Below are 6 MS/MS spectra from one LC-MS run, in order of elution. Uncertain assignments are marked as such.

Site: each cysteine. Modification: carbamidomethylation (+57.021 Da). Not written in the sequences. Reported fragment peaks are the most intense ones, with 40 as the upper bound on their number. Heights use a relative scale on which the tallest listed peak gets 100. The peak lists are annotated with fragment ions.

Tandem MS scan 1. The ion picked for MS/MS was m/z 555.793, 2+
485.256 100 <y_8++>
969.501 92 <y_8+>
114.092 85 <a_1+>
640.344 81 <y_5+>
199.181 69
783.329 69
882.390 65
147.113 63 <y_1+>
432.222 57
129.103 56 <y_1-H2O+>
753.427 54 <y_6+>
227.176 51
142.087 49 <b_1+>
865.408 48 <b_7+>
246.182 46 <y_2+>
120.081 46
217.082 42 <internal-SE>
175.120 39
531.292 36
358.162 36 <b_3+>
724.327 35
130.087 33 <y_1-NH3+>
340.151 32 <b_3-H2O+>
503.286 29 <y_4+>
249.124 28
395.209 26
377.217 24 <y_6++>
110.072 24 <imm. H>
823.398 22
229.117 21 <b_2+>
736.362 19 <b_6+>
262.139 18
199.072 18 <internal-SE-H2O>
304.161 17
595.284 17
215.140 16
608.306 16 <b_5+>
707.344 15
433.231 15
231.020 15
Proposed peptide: [+42.0106]-VSELHQEVK 0.99
Molecular formula: C48H79N13O17 | Monoisotopic mass: 1109.5717 Da | Intensity explained: 60% | Observed mass: 1109.571 Da | Order taken from the database: none

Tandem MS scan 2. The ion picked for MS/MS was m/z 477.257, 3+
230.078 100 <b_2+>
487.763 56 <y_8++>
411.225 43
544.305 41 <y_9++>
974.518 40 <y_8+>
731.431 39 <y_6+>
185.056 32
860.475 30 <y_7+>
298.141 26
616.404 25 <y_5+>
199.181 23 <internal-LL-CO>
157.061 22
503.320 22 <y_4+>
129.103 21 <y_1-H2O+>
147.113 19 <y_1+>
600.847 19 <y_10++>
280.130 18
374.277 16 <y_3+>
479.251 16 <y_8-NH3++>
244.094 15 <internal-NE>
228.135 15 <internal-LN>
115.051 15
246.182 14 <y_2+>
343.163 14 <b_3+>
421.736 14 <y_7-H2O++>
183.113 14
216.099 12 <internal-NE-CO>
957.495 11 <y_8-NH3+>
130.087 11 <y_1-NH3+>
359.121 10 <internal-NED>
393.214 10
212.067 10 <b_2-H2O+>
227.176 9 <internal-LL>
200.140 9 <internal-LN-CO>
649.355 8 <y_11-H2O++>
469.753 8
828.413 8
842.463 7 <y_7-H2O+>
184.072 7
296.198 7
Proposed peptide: NN[+0.9840]LLNEDLEKVK 0.60 or N[+0.9840]NLLNEDLEKVK 0.40
Observed mass: 1428.749 Da

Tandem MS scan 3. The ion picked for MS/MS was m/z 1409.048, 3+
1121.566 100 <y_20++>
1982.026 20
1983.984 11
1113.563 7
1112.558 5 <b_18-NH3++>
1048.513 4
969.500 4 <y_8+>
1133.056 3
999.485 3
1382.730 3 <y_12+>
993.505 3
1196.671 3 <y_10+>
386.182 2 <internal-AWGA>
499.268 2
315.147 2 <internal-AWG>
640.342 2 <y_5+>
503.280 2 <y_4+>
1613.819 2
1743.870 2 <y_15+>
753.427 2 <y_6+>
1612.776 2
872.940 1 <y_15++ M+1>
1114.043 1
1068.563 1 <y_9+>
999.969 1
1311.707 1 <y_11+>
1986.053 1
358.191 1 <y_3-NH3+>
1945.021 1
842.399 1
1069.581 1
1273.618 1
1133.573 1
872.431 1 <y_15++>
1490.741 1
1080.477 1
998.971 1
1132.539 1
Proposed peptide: [+42.0106]-WRQLIEKGPQYGSLERAWGAIMTEADKVSELHQEVK 0.90
Molecular formula: C188H294N52O57S | Monoisotopic mass: 4224.1426 Da | Intensity explained: 65% | Observed mass: 4224.122 Da | Order taken from the database: W1-R16, A17-I21, M22-E24, S29-E30, Q33-K36

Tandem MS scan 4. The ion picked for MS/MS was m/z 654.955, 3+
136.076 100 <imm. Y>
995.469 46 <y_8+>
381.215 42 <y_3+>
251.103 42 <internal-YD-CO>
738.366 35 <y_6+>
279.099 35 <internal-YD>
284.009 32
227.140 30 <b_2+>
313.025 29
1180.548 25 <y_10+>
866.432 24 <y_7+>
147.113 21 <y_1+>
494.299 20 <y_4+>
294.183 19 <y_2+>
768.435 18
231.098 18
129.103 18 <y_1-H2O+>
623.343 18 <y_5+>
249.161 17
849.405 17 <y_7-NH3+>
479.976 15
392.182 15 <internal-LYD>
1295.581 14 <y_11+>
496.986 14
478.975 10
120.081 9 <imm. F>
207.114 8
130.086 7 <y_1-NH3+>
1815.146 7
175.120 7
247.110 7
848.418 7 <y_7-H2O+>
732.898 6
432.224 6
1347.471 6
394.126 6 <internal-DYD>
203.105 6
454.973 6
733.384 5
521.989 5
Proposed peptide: [+42.0106]-ALYDYDGQEQDELSFK 0.90
Molecular formula: C87H123N19O33 | Monoisotopic mass: 1961.8531 Da | Intensity explained: 71% | Observed mass: 1961.843 Da | Order taken from the database: A1-L2, Y3-Y5, G7-Q8

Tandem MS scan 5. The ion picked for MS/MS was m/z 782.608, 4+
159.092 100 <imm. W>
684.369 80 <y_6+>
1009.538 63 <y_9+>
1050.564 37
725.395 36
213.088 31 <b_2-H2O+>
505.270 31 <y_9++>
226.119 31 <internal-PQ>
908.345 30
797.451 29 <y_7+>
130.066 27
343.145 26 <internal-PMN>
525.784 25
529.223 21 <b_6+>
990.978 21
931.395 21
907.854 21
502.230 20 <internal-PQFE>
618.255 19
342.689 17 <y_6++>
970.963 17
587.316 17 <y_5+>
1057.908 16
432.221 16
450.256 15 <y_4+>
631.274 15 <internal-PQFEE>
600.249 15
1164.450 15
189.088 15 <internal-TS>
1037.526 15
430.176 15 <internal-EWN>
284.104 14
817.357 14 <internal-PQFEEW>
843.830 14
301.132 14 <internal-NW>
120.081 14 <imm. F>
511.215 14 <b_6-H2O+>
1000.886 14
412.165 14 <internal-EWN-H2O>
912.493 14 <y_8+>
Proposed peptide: [+42.0106]-STSGPGMPMNWPQFEEWNPDLPHTTTK 0.90
Molecular formula: C139H199N35O44S2 | Monoisotopic mass: 3126.3852 Da | Intensity explained: 62% | Observed mass: 3126.403 Da | Order taken from the database: S1-G6, M7-N18, T24-K27

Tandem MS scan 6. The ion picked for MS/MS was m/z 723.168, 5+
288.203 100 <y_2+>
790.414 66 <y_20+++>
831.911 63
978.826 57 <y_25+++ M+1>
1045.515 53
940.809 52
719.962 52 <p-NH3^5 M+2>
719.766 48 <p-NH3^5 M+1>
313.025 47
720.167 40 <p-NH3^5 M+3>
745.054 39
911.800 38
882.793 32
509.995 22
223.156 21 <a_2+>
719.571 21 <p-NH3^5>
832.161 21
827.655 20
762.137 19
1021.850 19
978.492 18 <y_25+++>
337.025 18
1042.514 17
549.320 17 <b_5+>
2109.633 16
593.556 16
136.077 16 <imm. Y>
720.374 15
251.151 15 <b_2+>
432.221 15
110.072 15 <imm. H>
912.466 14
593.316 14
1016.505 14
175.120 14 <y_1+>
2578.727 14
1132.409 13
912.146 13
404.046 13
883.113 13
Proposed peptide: HLNLAENSSYIHVYRELEQAIRGADAQEDLR isolated at M+1 0.60
Observed mass: 3610.804 Da (M+1 peak)

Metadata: The sample material stems from Homo sapiens. The protein sample was treated with trypsin for digestion. Peptide fragmentation: HCD.